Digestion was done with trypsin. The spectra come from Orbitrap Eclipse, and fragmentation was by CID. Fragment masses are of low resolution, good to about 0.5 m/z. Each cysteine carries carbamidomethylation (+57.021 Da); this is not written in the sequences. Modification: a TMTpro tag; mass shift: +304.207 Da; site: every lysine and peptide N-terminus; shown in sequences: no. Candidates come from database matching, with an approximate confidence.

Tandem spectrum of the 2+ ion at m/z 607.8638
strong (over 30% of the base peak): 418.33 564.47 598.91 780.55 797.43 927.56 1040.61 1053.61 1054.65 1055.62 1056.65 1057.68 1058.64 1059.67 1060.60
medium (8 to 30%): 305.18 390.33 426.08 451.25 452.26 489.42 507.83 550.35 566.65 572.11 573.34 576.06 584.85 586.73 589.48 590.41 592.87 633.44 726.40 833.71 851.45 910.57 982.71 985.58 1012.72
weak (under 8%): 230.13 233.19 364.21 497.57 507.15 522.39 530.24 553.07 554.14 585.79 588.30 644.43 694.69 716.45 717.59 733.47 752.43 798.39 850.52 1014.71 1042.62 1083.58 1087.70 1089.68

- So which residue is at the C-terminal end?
  Arginine [R].

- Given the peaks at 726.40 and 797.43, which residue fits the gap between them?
  The peaks are 71.03 apart, matching alanine (A) with residue mass 71.04.

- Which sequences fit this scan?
  IASGFFLR (99%)

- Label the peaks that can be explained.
  a1: 390.33
b1: 418.33
b2: 489.42
parent-H2O(2+): 598.91
b4: 633.44
y6: 726.40
a5: 752.43
b5: 780.55
y7: 797.43
y7+i: 798.39
b6: 927.56
b7: 1040.61